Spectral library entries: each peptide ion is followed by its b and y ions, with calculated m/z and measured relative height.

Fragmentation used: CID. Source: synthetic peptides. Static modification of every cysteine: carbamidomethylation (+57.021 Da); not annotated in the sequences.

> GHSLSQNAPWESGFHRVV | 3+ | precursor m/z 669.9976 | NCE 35
• 195.09: 61 "b2"
• 217.15: 18 "y2"
• 255.66: 22 "y4++"
• 282.12: 42 "b3"
• 305.65: 4 "b6++"
• 329.20: 30 "y5++"
• 362.67: 8 "b7++"
• 373.26: 77 "y3"
• 395.20: 32 "b4"
• 398.19: 33 "b8++"
• 401.22: 101 "y7++"
• 446.72: 18 "b9++"
• 465.74: 44 "y8++"
• 482.24: 68 "b5"
• 510.31: 120 "y4"
• 539.76: 85 "b10++"
• 558.78: 23 "y9++"
• 604.28: 141 "b11++"
• 607.31: 399 "y10++"
• 610.29: 83 "b6"
• 642.83: 214 "y11++"
• 647.79: 145 "b12++"
• 676.30: 7 "b13++"
• 699.85: 48 "y12++"
• 714.40: 94 "y6"
• 724.34: 35 "b7"
• 749.84: 12 "b14++"
• 763.88: 74 "y13++"
• 795.37: 146 "b8"
• 801.44: 176 "y7"
• 807.39: 246 "y14++"
• 818.37: 82 "b15++"
• 863.94: 798 "y15++"
• 892.43: 17 "b9"
• 896.42: 39 "b16++"
• 907.45: 1000 "y16++"
• 930.48: 89 "y8"
• 945.95: 16 "b17++"
• 975.98: 9 "y17++"
• 1078.51: 32 "b10"
• 1116.56: 28 "y9"
• 1207.55: 19 "b11"
• 1213.61: 93 "y10"
• 1284.65: 4 "y11"
• 1294.58: 2 "b12"
• 1351.60: 7 "b13"
• 1398.69: 4 "y12"
• 1498.67: 4 "b14"
• 1613.78: 1 "y14"

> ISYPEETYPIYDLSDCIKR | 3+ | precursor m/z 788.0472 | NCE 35
• 288.67: 36 "y4++"
• 303.21: 48 "y2"
• 346.18: 1000 "y5++"
• 364.19: 125 "b3"
• 389.70: 49 "y6++"
• 416.30: 48 "y3"
• 446.24: 91 "y7++"
• 461.24: 129 "b4"
• 576.33: 94 "y4"
• 585.28: 73 "y9++"
• 590.28: 124 "b5"
• 690.35: 545 "y11++"
• 691.36: 234 "y5"
• 719.32: 206 "b6"
• 820.37: 105 "b7"
• 822.41: 789 "y13++"
• 891.47: 180 "y7"
• 983.44: 98 "b8"
• 1006.50: 127 "y8"
• 1094.51: 86 "b18++"
• 1169.56: 37 "y9"
• 1193.57: 18 "b10"
• 1282.65: 13 "y10"
• 1356.64: 16 "b11"
• 1379.70: 135 "y11"
• 1471.66: 30 "b12"
• 1584.75: 14 "b13"
• 1786.81: 3 "b15"

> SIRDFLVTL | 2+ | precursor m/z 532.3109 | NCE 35
• 201.12: 24 "b2"
• 233.15: 544 "y2"
• 310.16: 1 "b5++"
• 332.22: 50 "y3"
• 357.22: 23 "b3"
• 416.24: 24 "b7++"
• 445.30: 17 "y4"
• 466.76: 734 "b8++"
• 472.25: 14 "b4"
• 488.79: 4 "y8++"
• 592.37: 6 "y5"
• 619.32: 24 "b5"
• 707.40: 9 "y6"
• 732.40: 112 "b6"
• 831.47: 1000 "b7"
• 863.50: 24 "y7"
• 932.52: 75 "b8"

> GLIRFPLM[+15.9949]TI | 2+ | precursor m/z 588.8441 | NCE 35
• 171.11: 2 "b2"
• 233.15: 258 "y2"
• 284.20: 43 "b3"
• 294.19: 2 "b5++"
• 380.18: 134 "y3"
• 399.26: 1 "b7++"
• 440.30: 593 "b4"
• 472.77: 238 "b8++"
• 493.27: 38 "y4"
• 503.79: 149 "y8++"
• 523.30: 1000 "b9++"
• 560.33: 69 "y9++"
• 587.37: 4 "b5"
• 684.42: 36 "b6"
• 737.39: 334 "y6"
• 797.50: 210 "b7"
• 893.49: 175 "y7"
• 944.54: 619 "b8"
• 1006.58: 53 "y8"
• 1045.59: 50 "b9"

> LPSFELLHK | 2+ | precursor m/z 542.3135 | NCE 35
• 211.14: 45 "b2"
• 284.17: 31 "y2"
• 298.18: 14 "b3"
• 393.73: 5 "y6++"
• 397.26: 26 "y3"
• 437.25: 141 "y7++"
• 445.24: 12 "b4"
• 469.26: 34 "b8++"
• 485.77: 1000 "y8++"
• 510.34: 42 "y4"
• 574.29: 25 "b5"
• 639.38: 63 "y5"
• 687.37: 33 "b6"
• 786.45: 72 "y6"
• 800.46: 31 "b7"
• 873.48: 258 "y7"
• 937.51: 84 "b8"
• 970.54: 59 "y8"

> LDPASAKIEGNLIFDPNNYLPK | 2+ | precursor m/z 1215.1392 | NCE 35
• 357.25: 4 "y3"
• 397.21: 1 "b4"
• 484.24: 4 "b5"
• 520.31: 8 "y4"
• 555.28: 18 "b6"
• 605.33: 2 "b12++"
• 634.36: 9 "y5"
• 667.36: 1 "y11++"
• 683.37: 12 "b7"
• 724.38: 1 "y12++"
• 735.40: 2 "b14++"
• 748.40: 5 "y6"
• 796.46: 47 "b8"
• 817.41: 1 "y14++"
• 841.44: 3 "b16++"
• 845.45: 591 "y7"
• 898.46: 3 "b17++"
• 925.50: 54 "b9"
• 938.00: 27 "y16++"
• 955.49: 2 "b18++"
• 960.48: 92 "y8"
• 973.52: 12 "y17++"
• 982.52: 35 "b10"
• 1017.04: 26 "y18++"
• 1037.02: 27 "b19++"
• 1052.56: 3 "y19++"
• 1093.56: 60 "b20++"
• 1096.56: 22 "b11"
• 1101.08: 1000 "y20++"
• 1107.55: 138 "y9"
• 1158.60: 9 "y21++"
• 1220.63: 26 "y10"
• 1322.73: 62 "b13"
• 1333.72: 31 "y11"
• 1447.76: 20 "y12"
• 1469.80: 45 "b14"
• 1504.78: 102 "y13"
• 1584.83: 306 "b15"
• 1633.82: 76 "y14"
• 1681.88: 5 "b16"
• 1746.91: 46 "y15"
• 1795.92: 4 "b17"
• 1875.00: 13 "y16"
• 1909.97: 3 "b18"
• 1946.04: 3 "y17"

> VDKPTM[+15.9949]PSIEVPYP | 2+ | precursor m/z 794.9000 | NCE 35
• 279.13: 19 "y2"
• 343.20: 13 "b3"
• 376.19: 301 "y3"
• 393.20: 11 "b7++"
• 440.25: 10 "b4"
• 475.26: 56 "y4"
• 604.30: 13 "y5"
• 607.31: 33 "b11++"
• 655.84: 81 "b12++"
• 687.85: 100 "y12++"
• 688.33: 472 "b6"
• 717.38: 23 "y6"
• 737.37: 798 "b13++"
• 785.39: 863 "b7"
• 804.41: 12 "y7"
• 872.42: 39 "b8"
• 901.47: 300 "y8"
• 985.50: 152 "b9"
• 1048.50: 27 "y9"
• 1114.54: 159 "b10"
• 1149.55: 36 "y10"
• 1213.61: 1000 "b11"
• 1246.60: 87 "y11"
• 1310.67: 9 "b12"
• 1473.73: 118 "b13"